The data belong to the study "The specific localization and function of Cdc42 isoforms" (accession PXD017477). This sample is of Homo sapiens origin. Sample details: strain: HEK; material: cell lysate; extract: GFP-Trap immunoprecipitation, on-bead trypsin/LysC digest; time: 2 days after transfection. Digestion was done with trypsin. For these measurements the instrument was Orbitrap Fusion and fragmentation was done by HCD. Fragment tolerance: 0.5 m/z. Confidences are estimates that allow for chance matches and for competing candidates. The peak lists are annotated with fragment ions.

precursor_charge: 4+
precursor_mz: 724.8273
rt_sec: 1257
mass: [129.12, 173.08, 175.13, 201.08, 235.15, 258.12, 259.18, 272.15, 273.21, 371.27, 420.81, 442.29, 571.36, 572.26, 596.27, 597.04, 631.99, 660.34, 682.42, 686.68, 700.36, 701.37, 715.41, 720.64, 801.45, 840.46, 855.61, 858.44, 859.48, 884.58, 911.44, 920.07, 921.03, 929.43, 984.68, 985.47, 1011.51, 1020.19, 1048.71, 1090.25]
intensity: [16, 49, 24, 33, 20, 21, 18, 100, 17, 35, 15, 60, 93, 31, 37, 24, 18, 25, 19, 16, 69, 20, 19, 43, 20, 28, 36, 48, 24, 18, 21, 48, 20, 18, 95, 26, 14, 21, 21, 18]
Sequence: unassigned
Precursor neutral mass: 2895.280 Da